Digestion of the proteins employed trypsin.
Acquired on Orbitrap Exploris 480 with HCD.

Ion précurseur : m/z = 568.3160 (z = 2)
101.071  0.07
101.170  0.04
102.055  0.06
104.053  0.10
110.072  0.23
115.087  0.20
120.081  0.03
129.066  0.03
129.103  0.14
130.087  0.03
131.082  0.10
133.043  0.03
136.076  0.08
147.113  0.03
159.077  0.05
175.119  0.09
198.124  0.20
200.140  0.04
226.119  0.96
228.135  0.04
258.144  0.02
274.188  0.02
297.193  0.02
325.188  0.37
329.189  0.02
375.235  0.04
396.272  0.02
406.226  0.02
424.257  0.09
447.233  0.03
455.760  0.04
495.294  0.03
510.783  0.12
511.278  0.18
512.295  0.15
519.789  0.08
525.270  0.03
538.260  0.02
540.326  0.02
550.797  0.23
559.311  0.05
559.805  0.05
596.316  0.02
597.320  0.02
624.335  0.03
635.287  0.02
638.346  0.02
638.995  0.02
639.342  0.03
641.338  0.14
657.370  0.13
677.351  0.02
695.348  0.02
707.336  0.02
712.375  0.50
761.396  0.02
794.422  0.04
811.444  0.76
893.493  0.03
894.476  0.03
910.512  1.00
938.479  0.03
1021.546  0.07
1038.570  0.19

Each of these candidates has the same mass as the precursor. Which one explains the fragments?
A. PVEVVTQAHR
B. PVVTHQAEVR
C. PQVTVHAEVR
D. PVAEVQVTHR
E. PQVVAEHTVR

Answer E: PQVVAEHTVR.

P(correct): 99%
What each peak is: 101.071: Q immonium | 102.055: E immonium | 110.072: H immonium | 175.119: y1 | 198.124: a2 | 200.140: internal QV-CO | 226.119: b2 | 228.135: internal QV | 274.188: y2 | 297.193: a3 | 325.188: b3 | 375.235: y3 | 406.226: y7 2+ | 424.257: b4 | 455.760: y8 2+ | 495.294: b5 | 510.783: y9-H2O 2+ | 511.278: y9-NH3 2+ | 512.295: y4 | 519.789: y9 2+ | 559.311: prec-H2O 2+ | 559.805: prec-NH3 2+ | 624.335: b6 | 641.338: y5 | 695.348: y6-NH3 | 712.375: y6 | 761.396: b7 | 794.422: y7-NH3 | 811.444: y7 | 893.493: y8-NH3 | 910.512: y8 | 1021.546: y9-NH3 | 1038.570: y9